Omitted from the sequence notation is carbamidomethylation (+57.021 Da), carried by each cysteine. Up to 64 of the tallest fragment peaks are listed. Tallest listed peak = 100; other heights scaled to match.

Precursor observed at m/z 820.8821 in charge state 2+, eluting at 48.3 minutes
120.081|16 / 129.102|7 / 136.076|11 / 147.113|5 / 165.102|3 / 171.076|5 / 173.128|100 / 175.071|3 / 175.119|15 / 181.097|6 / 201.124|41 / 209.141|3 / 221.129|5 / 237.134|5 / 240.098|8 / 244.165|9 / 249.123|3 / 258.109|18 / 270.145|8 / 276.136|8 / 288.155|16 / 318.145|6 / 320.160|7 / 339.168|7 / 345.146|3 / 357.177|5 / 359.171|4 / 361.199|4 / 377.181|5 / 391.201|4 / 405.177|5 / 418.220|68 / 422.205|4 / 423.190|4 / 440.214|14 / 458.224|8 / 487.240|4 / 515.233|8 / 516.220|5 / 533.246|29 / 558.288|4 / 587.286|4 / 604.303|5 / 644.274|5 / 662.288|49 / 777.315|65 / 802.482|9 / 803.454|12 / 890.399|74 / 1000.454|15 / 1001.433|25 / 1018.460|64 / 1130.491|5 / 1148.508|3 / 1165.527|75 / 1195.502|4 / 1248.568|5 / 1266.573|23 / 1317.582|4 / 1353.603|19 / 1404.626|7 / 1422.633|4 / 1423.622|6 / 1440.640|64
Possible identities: {"SISSTFQIDEDGWR": 0.99}
Modifications: none | Elemental formula: C71H105N19O26 | Calculated mass: 1639.7478 Da | Error: +1.1 ppm | Matched intensity: 82% | Backbone bonds with an ion: 12 of 13 | Protein match: Laminin subunit gamma-1 (LAMC1, P11047) | Neutral mass: 1639.750 Da
Fragment annotation:
mz,ion
175.119,y1 +R
361.199,y2 +W
418.220,y3 +G
533.246,y4 +D
662.288,y5 +E
777.315,y6 +D
890.399,y7 +I
1018.460,y8 +Q
1165.527,y9 +F
1266.573,y10 +T
1353.603,y11 +S
1440.640,y12 +S
201.124,b2 +SI
288.155,b3 +S
515.233,y4-18
516.220,y4-17
644.274,y5-18
1000.454,y8-18
1001.433,y8-17
1148.508,y9-17
1248.568,y10-18
1422.633,y12-18
1423.622,y12-17
270.145,b3-18
357.177,b4-18
458.224,b5-18
173.128,a2
175.071,int(SS)
221.129,int(TF-28)
249.123,int(TF)
276.136,int(FQ)
359.171,int(TFQ-18)
377.181,int(TFQ)
423.190,int(SSTF)
120.081,imm F

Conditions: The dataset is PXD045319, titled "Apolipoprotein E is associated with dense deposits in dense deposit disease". The sample comes from Homo sapiens. Sample details: material: laser-microdissected glomeruli (FFPE kidney biopsy). Protease used: trypsin.